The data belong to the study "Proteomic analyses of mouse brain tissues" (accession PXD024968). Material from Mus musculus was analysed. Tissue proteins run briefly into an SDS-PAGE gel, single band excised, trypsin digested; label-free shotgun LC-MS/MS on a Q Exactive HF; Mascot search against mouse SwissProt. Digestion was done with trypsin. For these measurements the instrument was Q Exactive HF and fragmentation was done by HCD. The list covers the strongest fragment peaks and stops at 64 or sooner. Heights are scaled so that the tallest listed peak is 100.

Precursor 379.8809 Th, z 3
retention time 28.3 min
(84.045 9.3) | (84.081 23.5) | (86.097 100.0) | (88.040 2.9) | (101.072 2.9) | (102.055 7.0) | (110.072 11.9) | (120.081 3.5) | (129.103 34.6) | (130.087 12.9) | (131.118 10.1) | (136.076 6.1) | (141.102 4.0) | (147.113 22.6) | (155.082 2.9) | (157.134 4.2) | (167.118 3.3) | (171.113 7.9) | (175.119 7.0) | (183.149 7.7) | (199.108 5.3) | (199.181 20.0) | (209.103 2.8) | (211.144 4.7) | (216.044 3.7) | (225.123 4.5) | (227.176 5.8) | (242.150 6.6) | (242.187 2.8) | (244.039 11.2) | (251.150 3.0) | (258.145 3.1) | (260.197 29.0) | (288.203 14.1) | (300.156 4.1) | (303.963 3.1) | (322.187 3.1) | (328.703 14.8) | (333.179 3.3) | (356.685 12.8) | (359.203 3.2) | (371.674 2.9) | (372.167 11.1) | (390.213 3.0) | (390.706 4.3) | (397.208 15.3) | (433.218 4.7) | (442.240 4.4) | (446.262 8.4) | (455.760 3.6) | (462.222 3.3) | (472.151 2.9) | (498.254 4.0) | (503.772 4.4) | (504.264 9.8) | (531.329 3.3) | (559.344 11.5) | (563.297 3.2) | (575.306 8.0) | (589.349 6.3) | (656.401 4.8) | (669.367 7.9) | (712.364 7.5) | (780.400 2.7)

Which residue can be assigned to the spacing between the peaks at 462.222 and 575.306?
Between the peaks lies a gap of 113.084, matching leucine or isoleucine (L/I), for which the residue mass is 113.084.

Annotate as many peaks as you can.
imm(L/I) (86.10), y_1-18 (129.10), imm(K-17) (84.08), y_1 (147.11), y_1-17 (130.09), y_6(2+) (356.69), imm(H) (110.07), y_9-17(2+) (504.26), imm(E-18) (84.05), y_5 (575.31), y_6 (712.36), imm(E) (102.06), b_2 (242.15), b_2-17 (225.12), y_9-18(2+) (503.77), internal LEG (300.16), y_4 (462.22), y_3 (333.18), internal AIH (322.19), y_2-18 (258.15), imm(Q) (101.07)

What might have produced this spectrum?
#1 LQAIHLEGEK, 99%

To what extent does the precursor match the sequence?
A theoretical m/z of 379.8803 puts the error at +1.7 ppm.

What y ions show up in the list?
y1, y3, y4, y5 and y6.

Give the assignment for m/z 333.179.
The ion y_3 gives the peak at m/z 333.179; it corresponds to the last 3 residues (GEK), charge 1+.